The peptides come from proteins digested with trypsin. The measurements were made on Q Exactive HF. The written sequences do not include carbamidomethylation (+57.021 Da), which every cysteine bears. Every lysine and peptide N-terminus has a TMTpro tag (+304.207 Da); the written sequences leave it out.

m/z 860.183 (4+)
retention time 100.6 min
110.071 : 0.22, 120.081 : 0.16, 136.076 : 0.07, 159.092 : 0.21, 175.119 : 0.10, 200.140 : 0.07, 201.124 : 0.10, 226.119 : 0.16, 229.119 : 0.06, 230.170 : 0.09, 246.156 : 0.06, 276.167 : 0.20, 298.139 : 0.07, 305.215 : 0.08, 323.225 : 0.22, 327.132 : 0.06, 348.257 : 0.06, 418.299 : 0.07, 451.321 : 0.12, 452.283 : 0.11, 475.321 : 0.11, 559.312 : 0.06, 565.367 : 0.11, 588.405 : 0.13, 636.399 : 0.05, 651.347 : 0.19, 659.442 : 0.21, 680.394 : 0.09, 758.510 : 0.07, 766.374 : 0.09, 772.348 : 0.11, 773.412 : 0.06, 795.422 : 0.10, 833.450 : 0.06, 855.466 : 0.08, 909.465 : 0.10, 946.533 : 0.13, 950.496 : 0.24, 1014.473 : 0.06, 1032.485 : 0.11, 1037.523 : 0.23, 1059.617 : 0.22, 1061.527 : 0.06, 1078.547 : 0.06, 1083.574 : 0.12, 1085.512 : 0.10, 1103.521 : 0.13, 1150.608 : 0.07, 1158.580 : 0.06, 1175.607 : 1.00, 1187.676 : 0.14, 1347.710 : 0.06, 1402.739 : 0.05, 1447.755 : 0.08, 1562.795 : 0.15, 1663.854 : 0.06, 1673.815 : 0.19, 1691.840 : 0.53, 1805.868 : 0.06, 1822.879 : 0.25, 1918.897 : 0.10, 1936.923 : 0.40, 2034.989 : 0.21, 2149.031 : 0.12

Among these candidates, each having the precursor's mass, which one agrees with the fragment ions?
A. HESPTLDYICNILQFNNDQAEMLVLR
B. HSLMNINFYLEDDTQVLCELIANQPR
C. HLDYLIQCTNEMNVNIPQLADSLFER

Candidate C.

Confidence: near certain
Matched peaks: imm H at 110.071, imm F at 120.081, imm Y at 136.076, y1 at 175.119, SL internal at 201.124, y3++ at 226.119, LD internal at 229.119, intact tag at 305.215, y5 at 651.347, y6 at 766.374, b4 at 833.450, b5 at 946.533, y8 at 950.496, b6 at 1059.617, y9-NH3 at 1061.527, y9 at 1078.547, y10-NH3 at 1158.580, y10 at 1175.607, b7 at 1187.676, b8 at 1347.710, y12 at 1402.739, b10 at 1562.795, a11 at 1663.854, b11 at 1691.840, b12-NH3 at 1805.868, b12 at 1822.879, b13-H2O at 1918.897, b13 at 1936.923